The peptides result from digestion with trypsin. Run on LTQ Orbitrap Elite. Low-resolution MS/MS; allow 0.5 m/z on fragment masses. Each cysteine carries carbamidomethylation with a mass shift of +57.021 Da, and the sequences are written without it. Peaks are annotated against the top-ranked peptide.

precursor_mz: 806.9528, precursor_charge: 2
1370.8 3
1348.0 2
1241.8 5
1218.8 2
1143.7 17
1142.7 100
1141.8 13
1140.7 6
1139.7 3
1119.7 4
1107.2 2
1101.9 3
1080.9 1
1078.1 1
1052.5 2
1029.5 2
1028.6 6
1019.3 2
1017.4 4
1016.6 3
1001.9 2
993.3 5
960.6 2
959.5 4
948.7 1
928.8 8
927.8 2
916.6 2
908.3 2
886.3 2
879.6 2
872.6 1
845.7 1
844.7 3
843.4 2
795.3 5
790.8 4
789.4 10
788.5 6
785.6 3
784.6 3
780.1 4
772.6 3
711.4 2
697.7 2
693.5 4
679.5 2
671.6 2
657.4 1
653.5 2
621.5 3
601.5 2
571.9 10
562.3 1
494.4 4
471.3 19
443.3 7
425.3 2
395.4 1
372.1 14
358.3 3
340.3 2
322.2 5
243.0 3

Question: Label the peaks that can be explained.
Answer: y4 494.4; y10 1142.7; y10++ 571.9; y11 +V 1241.8; y11++ 621.5; y12 +E 1370.8; b3 +IEE 372.1; b4 +V 471.3; b10 1119.7; b11 +V 1218.8; y7-H2O 785.6; y9-NH3 1028.6; a4 443.3; y9-NH3 isotope 1029.5; y10 isotope 1143.7

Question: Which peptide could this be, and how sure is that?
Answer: IEEVPELPLVVEDK[Label:2H(4)] - secure, 99%